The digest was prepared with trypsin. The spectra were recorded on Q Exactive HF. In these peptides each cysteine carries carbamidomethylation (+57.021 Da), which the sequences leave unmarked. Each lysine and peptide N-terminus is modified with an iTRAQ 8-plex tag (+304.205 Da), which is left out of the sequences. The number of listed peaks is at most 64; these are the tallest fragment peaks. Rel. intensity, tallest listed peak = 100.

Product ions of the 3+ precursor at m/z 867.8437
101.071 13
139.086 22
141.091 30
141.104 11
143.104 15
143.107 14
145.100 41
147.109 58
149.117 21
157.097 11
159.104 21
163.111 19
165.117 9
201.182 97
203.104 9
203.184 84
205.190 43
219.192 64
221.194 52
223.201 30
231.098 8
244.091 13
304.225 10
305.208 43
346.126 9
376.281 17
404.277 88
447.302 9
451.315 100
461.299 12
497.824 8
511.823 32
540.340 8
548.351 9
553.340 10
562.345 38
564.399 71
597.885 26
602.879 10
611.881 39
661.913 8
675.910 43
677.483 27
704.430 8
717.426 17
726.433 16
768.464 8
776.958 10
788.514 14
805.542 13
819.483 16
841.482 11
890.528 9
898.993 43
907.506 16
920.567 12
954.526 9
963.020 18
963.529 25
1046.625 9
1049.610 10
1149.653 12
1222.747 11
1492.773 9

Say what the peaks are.
451.315 y1, 564.399 y2, 677.483 y3, 805.542 y4, 920.567 y5, 1049.610 y6, 404.277 b1, 461.299 b2, 447.302 b3++, 511.823 b4++, 562.345 b5++, 1222.747 b6, 611.881 b6++, 675.910 b7++, 726.433 b8++, 776.958 b9++, 841.482 b10++, 898.993 b11++, 963.020 b12++, 788.514 y4-NH3, 553.340 b5-H2O++, 602.879 b6-H2O++, 717.426 b8-H2O++, 376.281 a1, 231.098 int ET, 244.091 int DQ, 101.071 imm Q, 305.208 whole tag, 963.529 b12++ isotope

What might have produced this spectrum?
VGKETVQTTEDQILK (confident, 99%)

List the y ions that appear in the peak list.
y1, y2, y3, y4, y5 and y6.